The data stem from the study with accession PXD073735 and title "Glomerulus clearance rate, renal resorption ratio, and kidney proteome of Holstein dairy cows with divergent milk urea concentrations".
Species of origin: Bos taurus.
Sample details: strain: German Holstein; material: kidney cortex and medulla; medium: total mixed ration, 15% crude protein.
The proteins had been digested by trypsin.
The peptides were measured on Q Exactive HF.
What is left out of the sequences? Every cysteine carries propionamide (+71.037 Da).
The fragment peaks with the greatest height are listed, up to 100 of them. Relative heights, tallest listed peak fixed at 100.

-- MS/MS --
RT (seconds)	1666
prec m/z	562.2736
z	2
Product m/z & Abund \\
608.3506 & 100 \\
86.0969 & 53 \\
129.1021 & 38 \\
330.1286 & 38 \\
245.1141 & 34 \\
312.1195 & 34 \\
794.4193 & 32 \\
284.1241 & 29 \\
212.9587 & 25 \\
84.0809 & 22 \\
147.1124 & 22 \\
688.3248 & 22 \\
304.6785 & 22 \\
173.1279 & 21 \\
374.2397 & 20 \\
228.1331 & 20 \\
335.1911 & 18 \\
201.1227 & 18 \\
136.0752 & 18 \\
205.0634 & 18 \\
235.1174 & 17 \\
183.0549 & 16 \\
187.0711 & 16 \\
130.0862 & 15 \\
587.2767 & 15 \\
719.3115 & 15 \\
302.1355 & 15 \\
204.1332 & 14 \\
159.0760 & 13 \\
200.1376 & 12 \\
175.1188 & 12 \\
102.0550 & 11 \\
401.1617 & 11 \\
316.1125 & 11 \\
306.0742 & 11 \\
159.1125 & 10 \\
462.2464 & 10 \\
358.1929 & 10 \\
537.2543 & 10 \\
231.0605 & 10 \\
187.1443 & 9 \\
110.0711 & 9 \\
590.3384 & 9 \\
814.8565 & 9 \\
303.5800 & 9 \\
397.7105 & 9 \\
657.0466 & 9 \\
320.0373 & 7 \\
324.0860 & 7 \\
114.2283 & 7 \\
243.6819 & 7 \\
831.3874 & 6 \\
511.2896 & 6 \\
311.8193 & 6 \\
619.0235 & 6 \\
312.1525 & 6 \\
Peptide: [+27.9949]-DSVADPHNLK
Chance of being right: 85%
Other possibilities: something else (confidence 15%)
Molecular formula: C47H74N14O18
Theoretical neutral mass: 1122.5306 Da
Precursor mass error: +1.9 ppm
Explained intensity: 58%
Bonds covered: 6 of 9
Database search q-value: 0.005
Order not shown by the fragments: D1-S2, P6-H7, N8-L9
Interpreted peaks: imm K-NH3 84.0809; imm L/I 86.0969; imm H 110.0711; y1-H2O+ 129.1021; y1-NH3+ 130.0862; y1+ 147.1124; internal AD-CO 159.0760; internal AD 187.0711; internal NL-CO 200.1376; internal NL 228.1331; b2+ 231.0605; internal PH 235.1174; internal ADP 284.1241; a3+ 302.1355; y5++ 304.6785; b3-H2O+ 312.1195; b3+ 330.1286; y3+ 374.2397; y7++ 397.7105; b4+ 401.1617; internal PHNL 462.2464; y5+ 608.3506; y7+ 794.4193